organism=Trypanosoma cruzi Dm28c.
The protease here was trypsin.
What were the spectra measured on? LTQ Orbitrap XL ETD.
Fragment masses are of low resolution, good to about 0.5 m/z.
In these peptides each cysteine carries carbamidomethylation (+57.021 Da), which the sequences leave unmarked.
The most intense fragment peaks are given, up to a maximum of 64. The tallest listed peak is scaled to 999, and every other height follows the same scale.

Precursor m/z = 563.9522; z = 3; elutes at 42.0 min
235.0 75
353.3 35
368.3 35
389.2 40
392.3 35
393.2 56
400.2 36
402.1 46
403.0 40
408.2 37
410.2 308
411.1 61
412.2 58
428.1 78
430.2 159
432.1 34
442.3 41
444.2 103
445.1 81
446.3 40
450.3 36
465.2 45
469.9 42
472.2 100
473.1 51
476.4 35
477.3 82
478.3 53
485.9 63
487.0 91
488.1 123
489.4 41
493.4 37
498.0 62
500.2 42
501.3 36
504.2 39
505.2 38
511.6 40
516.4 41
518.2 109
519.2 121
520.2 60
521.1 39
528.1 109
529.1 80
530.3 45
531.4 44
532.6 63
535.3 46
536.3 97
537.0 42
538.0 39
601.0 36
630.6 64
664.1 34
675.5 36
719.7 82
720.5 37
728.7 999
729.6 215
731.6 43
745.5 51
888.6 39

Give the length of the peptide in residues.
15 amino acid residues.

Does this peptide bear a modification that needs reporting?
Yes; oxidation on M2.

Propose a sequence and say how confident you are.
- SM[Oxidation]PVAHYPATFPSIR: 90%

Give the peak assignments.
472.2 [y4] | 888.6 [y8] | 728.7 [y13^2] | 235.0 [b2] | 536.3 [b10^2]

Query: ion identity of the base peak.
m/z 728.7 is due to y13^2, that is, the last 13 residues (PVAHYPATFPSIR), charge 2+.

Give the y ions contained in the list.
y4, y8 and y13.

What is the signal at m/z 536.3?
m/z 536.3 = b10^2; the first 10 residues (SMPVAHYPAT), charge 2+.

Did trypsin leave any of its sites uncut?
It has none.